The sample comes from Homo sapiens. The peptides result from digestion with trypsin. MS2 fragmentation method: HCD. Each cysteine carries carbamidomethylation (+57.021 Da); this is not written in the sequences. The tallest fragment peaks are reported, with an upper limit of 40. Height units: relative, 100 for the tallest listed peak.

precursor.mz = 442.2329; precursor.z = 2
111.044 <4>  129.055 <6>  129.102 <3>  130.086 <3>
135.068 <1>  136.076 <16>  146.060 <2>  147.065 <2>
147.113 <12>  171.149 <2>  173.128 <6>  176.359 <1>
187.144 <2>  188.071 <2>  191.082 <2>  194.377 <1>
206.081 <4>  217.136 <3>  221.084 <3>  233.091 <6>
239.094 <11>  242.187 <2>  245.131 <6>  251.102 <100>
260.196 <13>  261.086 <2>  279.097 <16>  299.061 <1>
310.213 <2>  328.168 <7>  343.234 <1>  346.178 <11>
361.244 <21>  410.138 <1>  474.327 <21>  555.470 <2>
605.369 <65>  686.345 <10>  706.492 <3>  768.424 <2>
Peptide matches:
1. DYMITLK, very high, 99%
Matched intensity: 81%; Observed mass: 882.451 Da
Ion assignments:
a2: 251.102
y5: 605.369
y4: 474.327
y3: 361.244
b2: 279.097
imm(Y): 136.076
y2: 260.196
y1: 147.113
internal MIT: 346.178
internal MIT-H2O: 328.168
internal MI: 245.131
y1-H2O: 129.102
internal MI-CO: 217.136
y1-NH3: 130.086
y6: 768.424
y2-H2O: 242.187
b2-H2O: 261.086
y3-H2O: 343.234
b3: 410.138